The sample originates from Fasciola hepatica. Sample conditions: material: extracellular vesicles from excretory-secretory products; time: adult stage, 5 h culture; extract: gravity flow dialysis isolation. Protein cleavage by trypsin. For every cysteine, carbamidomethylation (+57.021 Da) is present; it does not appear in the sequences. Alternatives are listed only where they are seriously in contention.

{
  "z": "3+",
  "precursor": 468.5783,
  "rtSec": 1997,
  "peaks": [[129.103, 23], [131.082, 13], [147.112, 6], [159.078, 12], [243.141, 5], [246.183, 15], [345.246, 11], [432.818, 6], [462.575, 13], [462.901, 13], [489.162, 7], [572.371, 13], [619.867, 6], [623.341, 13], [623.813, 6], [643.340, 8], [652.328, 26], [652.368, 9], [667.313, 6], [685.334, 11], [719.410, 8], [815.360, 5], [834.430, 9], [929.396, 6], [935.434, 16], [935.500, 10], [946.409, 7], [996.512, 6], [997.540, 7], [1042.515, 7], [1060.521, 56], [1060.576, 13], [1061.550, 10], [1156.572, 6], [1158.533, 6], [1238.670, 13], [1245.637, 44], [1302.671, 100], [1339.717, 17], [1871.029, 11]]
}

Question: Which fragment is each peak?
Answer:
147.112	y1+ +K
246.183	y2+ +V
345.246	y3+ +V
572.371	y5+ +NL
719.410	y6+ +M[+15.9949]
834.430	y7+ +D
1060.521	y9+ +PE
1245.637	y11+ +GK
623.341	y11++
1302.671	y12+ +G
159.078	b2+ +TG
946.409	b9+
1158.533	b11+ +LV
1042.515	y9-H2O+
1238.670	y12-CH4SO+
667.313	b7-H2O+
131.082	a2+
462.575	parent-H2O+++
462.901	parent-NH3+++
489.162	int PEDM[+15.9949]

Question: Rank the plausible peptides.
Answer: TGGKPEDM[+15.9949]NLVVK - near certain, 99%

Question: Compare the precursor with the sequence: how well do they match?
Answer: Calculation gives m/z 468.5781, hence an error of +0.3 ppm.

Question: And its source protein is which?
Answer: Tegument-associated antigen (D915_001370, A0A4E0RM69), residues 144 to 156; the same sequence is also encoded elsewhere (other genes: 1).